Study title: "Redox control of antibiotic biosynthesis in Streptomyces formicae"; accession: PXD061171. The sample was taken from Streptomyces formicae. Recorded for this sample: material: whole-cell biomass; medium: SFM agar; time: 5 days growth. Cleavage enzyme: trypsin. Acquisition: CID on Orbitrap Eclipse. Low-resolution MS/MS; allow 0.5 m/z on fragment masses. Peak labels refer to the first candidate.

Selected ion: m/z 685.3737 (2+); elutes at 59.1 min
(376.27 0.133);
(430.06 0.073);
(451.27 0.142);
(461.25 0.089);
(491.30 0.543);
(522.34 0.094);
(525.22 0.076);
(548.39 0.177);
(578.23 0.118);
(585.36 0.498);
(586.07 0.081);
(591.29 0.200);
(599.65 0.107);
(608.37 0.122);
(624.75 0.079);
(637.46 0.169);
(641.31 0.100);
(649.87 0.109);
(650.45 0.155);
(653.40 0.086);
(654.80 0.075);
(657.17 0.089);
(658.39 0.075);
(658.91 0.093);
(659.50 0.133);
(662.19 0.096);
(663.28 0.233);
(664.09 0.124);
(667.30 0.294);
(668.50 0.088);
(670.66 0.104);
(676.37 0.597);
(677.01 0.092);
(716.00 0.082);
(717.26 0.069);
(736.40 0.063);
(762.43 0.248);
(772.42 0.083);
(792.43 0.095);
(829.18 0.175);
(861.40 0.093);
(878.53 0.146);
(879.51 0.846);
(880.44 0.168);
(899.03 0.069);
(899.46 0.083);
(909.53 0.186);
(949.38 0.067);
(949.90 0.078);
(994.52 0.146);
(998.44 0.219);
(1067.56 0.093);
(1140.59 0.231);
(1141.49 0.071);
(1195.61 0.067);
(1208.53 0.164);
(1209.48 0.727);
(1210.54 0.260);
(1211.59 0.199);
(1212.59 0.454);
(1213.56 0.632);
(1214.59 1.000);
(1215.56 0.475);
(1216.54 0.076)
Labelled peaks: 461.25: y5, 608.37: y6, 792.43: y8, 879.51: y9, 994.52: y10, 376.27: b1, 491.30: b2, 578.23: b3, 762.43: b5, 909.53: b6, 1067.56: b8, 1195.61: b10, 591.29: y6-NH3, 663.28: a4, 676.37: prec-H2O++, 880.44: y9 iso1
Sequences that fit: {"[TMTpro]-ADSIAFGTAGR": 0.99}
Intensity explained: 31%
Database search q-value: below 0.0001
Species: Streptomyces formicae
Precursor neutral mass: 1368.733 Da
Order taken from the database: I4-A5, G7-T8, A9-G10